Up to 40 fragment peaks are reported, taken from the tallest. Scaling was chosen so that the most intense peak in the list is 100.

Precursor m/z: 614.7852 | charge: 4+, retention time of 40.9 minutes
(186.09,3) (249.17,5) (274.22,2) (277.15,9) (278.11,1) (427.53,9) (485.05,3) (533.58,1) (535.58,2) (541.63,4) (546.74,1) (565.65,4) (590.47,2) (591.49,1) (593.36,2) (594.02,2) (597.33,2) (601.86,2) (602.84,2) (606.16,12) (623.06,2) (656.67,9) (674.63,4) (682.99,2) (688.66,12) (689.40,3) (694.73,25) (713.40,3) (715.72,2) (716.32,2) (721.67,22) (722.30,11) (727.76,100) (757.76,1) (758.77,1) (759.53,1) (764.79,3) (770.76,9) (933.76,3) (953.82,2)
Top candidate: FEVNTPNHGIDYTN[Deamidated]GQQHEVR (0.75)
Fragment annotation:
- a2, 249.17
- b2, 277.15
- y7++, 427.53
- y8++, 485.05
- y17+++, 656.67
- y11++, 674.63
- b12++ or y18+++, 694.73
- y19+++, 727.76
- y20+++, 770.76
- y16++, 933.76

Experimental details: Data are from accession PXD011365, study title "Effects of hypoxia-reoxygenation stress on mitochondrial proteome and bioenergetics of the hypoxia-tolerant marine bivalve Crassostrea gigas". The analysed material came from Magallana gigas. Recorded for this sample: material: gill mitochondria. Digestion was done with trypsin. Fragmentation | CID. Fragment m/z values are accurate only to about 0.5.